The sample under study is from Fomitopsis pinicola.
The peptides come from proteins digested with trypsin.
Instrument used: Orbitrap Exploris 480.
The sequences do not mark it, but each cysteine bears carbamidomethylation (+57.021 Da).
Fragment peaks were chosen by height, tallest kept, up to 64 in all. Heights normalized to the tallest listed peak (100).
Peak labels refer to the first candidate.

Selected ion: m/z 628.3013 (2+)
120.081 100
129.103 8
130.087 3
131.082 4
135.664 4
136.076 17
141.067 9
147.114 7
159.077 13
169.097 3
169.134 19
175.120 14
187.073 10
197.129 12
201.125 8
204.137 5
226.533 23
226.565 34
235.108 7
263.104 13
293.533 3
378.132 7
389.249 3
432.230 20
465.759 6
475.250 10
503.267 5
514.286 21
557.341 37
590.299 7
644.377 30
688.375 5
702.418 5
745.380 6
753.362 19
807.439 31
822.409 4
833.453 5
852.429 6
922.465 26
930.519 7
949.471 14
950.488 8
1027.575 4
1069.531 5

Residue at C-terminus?
Arginine, R.

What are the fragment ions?
175.120 -> y1 | 389.249 -> y3 | 557.341 -> y5 | 644.377 -> y6 | 807.439 -> y7 | 922.465 -> y8 | 1069.531 -> y9 | 187.073 -> b2 | 159.077 -> a2 | 169.097 -> int PA | 235.108 -> int DF-CO | 263.104 -> int DF | 378.132 -> int DFD | 120.081 -> imm. F | 136.076 -> imm. Y

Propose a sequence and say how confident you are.
* ADFDYSPATLR [99%]
Apparently also in the isolation window: TGFPVYSAPMGK, charge 2, m/z 627.81; its peaks: 147.114 -> y1 | 204.137 -> y2 | 432.230 -> y4 | 503.267 -> y5 | 590.299 -> y6 | 753.362 -> y7 | 852.429 -> y8